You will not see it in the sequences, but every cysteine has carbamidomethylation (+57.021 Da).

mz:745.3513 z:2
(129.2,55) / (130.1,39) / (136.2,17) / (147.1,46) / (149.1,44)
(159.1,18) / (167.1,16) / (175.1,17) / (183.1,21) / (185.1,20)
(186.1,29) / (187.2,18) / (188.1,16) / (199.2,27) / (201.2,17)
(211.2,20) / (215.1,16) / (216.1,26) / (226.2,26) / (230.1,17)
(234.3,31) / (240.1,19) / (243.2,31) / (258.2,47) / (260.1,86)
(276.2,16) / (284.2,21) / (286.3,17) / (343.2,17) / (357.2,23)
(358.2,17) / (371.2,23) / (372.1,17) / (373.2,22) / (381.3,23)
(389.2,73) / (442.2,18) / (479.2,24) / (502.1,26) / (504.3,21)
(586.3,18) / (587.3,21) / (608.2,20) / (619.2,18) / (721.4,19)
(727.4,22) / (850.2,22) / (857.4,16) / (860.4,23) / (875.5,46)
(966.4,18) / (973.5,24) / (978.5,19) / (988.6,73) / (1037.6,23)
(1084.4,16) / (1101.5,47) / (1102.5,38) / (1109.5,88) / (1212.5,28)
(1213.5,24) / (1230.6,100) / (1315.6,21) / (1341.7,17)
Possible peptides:
1) MQELLQTQDFSK + a sodium ion in place of a proton (+21.982 Da) (site open)	probable
Protein's organism: Homo sapiens | Precursor neutral mass: 1488.688 Da
Marked peaks: y1-H2O 129.2 | y1 147.1 | y2-H2O 216.1 | y2 234.3 | b2-NH3 243.2 | b2 260.1 | b3-H2O 371.2 | y3 381.3 | b3 389.2 | b4 502.1 | a5 587.3 | y7-H2O 857.4 | y7 875.5 | y8 988.6 | y9 1101.5 | y9 isotope 1102.5 | b9 1109.5 | y10-H2O 1212.5 | y10-H2O isotope 1213.5 | y10 1230.6 | y11-NH3 1341.7

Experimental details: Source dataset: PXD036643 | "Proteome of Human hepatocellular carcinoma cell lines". Sample: Homo sapiens. Experimental condition: run type: fraction series; strain: HCCLM3; material: cultured cells; health: hepatocellular carcinoma; medium: DMEM with 10% fetal bovine serum; extract: whole-cell lysate tryptic peptides, high-pH reversed-phase fractionated; fraction: 4. Digestion: trypsin. Tandem mass spectra were obtained on Q Exactive HF by means of HCD fragmentation. Fragment m/z values are accurate only to about 0.5.